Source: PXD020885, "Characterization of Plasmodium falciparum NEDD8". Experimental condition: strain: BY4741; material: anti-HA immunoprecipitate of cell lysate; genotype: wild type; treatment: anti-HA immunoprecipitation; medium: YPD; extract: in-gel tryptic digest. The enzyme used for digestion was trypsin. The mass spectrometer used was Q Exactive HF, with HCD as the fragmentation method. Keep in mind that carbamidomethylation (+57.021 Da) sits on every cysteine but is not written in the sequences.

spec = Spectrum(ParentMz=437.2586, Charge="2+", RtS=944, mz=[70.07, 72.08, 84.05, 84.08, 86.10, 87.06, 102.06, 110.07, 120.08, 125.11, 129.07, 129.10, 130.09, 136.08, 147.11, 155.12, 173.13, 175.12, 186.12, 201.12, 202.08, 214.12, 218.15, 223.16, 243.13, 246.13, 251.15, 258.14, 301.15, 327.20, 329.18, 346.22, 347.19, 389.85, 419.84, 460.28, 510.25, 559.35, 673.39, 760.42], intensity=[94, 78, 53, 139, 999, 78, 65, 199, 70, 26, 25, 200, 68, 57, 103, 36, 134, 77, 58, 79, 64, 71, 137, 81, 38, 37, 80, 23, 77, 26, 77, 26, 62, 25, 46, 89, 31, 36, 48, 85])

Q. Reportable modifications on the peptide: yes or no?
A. No, none.

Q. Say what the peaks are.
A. [(147.11, "y1"), (218.15, "y2"), (347.19, "y3"), (460.28, "y4"), (559.35, "y5"), (673.39, "y6"), (760.42, "y7"), (201.12, "b2"), (129.10, "y1-H2O"), (130.09, "y1-NH3"), (329.18, "y3-H2O"), (173.13, "a2"), (186.12, "int. NV-CO"), (202.08, "int. SN"), (214.12, "int. NV"), (243.13, "int. LE"), (301.15, "int. SNV"), (327.20, "int. NVL"), (72.08, "immonium V"), (84.05, "immonium E-H2O"), (84.08, "immonium K-NH3"), (86.10, "immonium L/I"), (87.06, "immonium N"), (102.06, "immonium E")]

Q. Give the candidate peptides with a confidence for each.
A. LSNVLEAK
How sure: good

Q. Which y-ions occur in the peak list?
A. y1, y2, y3, y4, y5, y6 and y7.

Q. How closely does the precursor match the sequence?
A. The m/z calculates to 437.2556, so the error is +6.8 ppm.

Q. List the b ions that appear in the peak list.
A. b2.

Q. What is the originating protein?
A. Multifunctional protein URA2 (URA2, P07259), residues 287 to 294.